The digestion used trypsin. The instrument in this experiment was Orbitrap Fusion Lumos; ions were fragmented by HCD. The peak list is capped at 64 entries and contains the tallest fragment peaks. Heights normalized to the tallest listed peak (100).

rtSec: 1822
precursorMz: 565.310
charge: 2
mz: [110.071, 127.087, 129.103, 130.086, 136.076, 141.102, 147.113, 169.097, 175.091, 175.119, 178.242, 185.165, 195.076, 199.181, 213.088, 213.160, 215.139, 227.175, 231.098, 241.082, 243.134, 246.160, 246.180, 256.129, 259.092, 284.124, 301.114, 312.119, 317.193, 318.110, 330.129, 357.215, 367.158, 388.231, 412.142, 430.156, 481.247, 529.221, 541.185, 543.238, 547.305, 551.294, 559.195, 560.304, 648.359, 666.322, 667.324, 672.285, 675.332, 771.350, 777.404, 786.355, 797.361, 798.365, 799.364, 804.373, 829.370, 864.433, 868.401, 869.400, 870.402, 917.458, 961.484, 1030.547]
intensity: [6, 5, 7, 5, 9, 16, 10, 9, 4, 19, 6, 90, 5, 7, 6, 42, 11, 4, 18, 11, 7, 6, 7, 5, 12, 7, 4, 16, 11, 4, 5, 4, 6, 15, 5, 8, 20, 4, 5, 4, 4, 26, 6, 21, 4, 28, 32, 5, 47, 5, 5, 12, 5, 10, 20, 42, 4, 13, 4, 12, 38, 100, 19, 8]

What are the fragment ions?
y1 +K 147.11; y2 +V 246.18; y5 +GQE 560.30; y6 +D 675.33; y7 +E 804.37; y8 +L 917.46; y9 +I 1030.55; b2 +VI 213.16; y1-H2O 129.10; y1-NH3 130.09; y3-H2O 357.22; a2 185.17; internal IL-CO 199.18; internal LE-CO 215.14; internal IL 227.18; internal LE 243.13; internal DGQ 301.11; internal EDGQ 430.16

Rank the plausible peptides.
VILEDGQEVK
P(correct): 99%
Other contenders: none
Likely co-fragmented peptide: EEAMDYAAAR/2 at m/z 563.75, with y1 175.12; b2 259.09; y3 317.19; b3 330.13; y4 388.23; y5 551.29; y6 666.32; y7 797.36; y8 868.40